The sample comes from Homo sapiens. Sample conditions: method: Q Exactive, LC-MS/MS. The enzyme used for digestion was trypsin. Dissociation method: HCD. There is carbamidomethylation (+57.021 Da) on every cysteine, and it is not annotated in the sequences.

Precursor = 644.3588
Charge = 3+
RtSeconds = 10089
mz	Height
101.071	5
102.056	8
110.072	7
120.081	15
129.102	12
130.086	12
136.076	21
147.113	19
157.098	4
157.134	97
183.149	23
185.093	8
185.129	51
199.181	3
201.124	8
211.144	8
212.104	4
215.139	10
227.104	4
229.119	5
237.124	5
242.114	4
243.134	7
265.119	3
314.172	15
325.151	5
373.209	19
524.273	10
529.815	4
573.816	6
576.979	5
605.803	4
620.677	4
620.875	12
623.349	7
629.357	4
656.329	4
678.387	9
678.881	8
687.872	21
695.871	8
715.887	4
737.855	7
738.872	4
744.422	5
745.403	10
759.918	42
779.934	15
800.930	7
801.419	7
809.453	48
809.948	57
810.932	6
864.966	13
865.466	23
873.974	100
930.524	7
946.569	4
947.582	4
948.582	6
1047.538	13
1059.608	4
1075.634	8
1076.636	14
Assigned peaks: 147.113 is y1 +K, 373.209 is y3 +PE, 620.875 is y10 2+, 678.387 is y11 2+ +D, 759.918 is y12 2+ +Y, 809.453 is y13 2+ +V, 873.974 is y14 2+ +E, 930.524 is y15 2+ +L, 620.677 is y15 3+, 185.129 is b2 +AL, 314.172 is b3 +E, 779.934 is b13 2+, 129.102 is y1-H2O, 130.086 is y1-NH3, 864.966 is y14-H2O 2+, 865.466 is y14-NH3 2+, 157.134 is a2, 201.124 is EV-CO internal, 215.139 is TI internal, 227.104 is PE internal, 229.119 is EV internal, 243.134 is LE internal, 102.056 is imm E, 136.076 is imm Y, 809.948 is y13 2+ isotope
Hits:
  ALEVYDLIRTIRDPEK, 0.99
Chemical formula: C86H143N23O27
Monoisotopic mass: 1930.0524 Da
Precursor mass error: +1.1 ppm
Bonds covered: 8 of 15
Source protein: Cytosolic iron-sulfur assembly component 2A (CIAO2A, Q9H5X1)
Protein positions: 37-52